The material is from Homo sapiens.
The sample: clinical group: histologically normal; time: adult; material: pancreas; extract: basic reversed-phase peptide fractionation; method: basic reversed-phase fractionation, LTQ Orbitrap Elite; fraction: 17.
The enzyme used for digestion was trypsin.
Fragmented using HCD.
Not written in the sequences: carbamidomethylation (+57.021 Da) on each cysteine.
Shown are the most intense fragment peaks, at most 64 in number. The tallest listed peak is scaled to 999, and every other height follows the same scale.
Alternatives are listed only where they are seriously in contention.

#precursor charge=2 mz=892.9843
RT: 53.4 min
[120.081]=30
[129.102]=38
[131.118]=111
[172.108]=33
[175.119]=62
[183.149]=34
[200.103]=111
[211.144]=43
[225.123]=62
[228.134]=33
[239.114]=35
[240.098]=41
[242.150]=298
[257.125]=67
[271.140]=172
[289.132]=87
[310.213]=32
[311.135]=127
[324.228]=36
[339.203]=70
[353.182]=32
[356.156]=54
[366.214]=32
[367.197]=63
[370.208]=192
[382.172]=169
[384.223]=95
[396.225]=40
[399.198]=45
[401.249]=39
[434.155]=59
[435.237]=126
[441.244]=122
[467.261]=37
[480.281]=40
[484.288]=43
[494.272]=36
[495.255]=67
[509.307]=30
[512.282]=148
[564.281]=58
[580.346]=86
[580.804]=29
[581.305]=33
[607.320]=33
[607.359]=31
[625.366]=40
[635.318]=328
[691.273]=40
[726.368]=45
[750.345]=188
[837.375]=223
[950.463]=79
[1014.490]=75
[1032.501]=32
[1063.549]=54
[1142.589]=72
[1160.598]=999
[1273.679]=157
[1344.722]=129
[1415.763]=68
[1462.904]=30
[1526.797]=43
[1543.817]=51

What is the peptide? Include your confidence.
1) LQQAALPLLSN(deam)AECKK - confident

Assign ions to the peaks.
y10 1160.598
y5 635.318
b2 242.150
y7 837.375
b3 370.208
y6 750.345
internal-QAA 271.140
y11 1273.679
b5 512.282
y12 1344.722
y3 435.237
b4 441.244
internal-QA 200.103
internal-QAAL 384.223
internal-CK 289.132
y8 950.463
y10-18 1142.589
y13 1415.763
b5-17 495.255
internal-QQ 257.125
b2-17 225.123
y4 564.281
y9 1063.549
y14 1543.817
internal-QQAA 399.198
internal-LP 211.144
y14-17 1526.797
a5 484.288
b6 625.366
y1-18 129.102
b5-18 494.272
internal-LPL 324.228
internal-LP-28 183.149
y10^2 iso1 581.305
internal-QA-28 172.108
b3-17 353.182
b6-18 607.359
y10^2 580.804

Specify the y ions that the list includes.
y3, y4, y5, y6, y7, y8, y9, y10, y11, y12, y13 and y14.

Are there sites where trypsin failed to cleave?
Yes, 1; the enzyme did not cut after K15.

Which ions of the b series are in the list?
b2, b3, b4, b5 and b6.

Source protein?
Chymotrypsinogen B2 (CTRB2, Q6GPI1), residues 173 to 188 (shared; other genes: 1).